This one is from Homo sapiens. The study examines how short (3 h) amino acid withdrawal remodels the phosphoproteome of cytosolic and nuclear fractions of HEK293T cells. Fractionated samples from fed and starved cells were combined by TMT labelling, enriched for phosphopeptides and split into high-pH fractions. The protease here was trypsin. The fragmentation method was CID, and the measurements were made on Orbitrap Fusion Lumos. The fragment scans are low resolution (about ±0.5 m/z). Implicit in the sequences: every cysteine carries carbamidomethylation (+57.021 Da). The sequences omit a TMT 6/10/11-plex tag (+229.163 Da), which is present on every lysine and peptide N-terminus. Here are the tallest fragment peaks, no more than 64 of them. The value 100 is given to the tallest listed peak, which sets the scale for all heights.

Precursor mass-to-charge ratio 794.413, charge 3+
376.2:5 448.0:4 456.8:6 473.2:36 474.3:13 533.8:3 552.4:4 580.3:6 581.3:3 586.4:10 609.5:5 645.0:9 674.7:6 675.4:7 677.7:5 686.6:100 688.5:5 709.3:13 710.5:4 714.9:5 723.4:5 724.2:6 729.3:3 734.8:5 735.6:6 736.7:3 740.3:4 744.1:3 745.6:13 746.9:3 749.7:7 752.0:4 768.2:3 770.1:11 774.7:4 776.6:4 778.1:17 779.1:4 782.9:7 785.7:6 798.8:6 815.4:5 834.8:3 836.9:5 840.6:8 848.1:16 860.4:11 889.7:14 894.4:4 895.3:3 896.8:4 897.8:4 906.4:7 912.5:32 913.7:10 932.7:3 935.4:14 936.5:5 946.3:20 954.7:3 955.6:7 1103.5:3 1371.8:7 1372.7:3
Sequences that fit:
  VNHEPEPAGGAT(+79.97)PGATLPK | 0.99
Monoisotopic mass: 2380.2194 Da
Share of listed intensity explained: 60%
Bonds covered: 11 of 18
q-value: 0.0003
Source protein: Myc box-dependent-interacting protein 1 (BIN1, O00499)
Taxon: Homo sapiens
Precursor neutral mass: 2380.217 Da
Assigned peaks: 686.6 -> b12-H3PO4++; 473.2 -> y2; 912.5 -> y7; 946.3 -> b17-H2O++ or b17-NH3++; 848.1 -> b15++; 935.4 -> b6; 889.7 -> b16-H2O++ or b16-NH3++; 709.3 -> b4; 474.3 -> y2 13C; 586.4 -> y3; 913.7 -> y7 13C; 645.0 -> b11++; 906.4 -> b17-H3PO4++; 798.8 -> b15-H3PO4++; 580.3 -> b3; 734.8 -> b13-H3PO4++; 815.4 -> y6; 936.5 -> b6 13C; 836.9 -> y15++; 376.2 -> y1; 1103.5 -> b8; 533.8 -> y9-H3PO4++